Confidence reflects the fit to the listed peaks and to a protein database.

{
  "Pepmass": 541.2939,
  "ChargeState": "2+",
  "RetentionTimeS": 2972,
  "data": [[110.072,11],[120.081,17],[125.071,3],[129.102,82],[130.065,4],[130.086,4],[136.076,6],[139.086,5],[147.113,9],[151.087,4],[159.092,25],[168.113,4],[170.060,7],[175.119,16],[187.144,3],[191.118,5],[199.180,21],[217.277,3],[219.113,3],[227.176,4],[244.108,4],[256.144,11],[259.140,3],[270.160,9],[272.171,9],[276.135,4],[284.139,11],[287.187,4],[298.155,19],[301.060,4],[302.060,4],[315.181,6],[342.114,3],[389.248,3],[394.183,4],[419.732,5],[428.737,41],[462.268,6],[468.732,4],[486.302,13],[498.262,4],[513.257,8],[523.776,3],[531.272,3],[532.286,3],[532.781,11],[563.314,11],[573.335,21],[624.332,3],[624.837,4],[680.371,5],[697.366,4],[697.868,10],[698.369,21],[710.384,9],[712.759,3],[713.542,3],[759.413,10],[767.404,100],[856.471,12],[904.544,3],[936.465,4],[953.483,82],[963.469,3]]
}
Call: KWGFTSVTR
Estimated confidence: confident, 99%
Alternative assignments: none in contention
Mass error: +1.5 ppm | Bonds covered: 6 of 8 | From protein: 60s ribosomal protein l10 (A0A0F7SYR7) | Measured neutral mass: 1080.573 Da | Order not shown by the fragments: S6-T8
Annotated peaks: 767.40 y7, 953.48 y8, 159.09 immonium W, 298.16 b2-NH3, 120.08 immonium F, 175.12 y1, 563.31 y5, 532.78 p-NH3^2, 710.38 y6, 462.27 y4, 315.18 b2, 287.19 a2, 936.47 y8-NH3, 468.73 y8-NH3^2, 244.11 int(WG), 532.29 p-H2O^2, 259.14 y2-NH3

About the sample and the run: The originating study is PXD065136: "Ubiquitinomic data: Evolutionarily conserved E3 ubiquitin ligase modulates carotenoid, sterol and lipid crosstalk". Sampled organism(s): Phaffia rhodozyma. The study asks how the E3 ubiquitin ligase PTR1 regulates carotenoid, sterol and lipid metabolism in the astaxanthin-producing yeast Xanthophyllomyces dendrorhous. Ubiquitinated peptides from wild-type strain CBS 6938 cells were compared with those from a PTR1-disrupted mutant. The sample: strain: CBS 6938; material: cells; time: 12 h culture; extract: K-ε-GG ubiquitin remnant peptide enrichment. Cleaved with trypsin. Instrument = Q Exactive HF-X; fragmentation = HCD.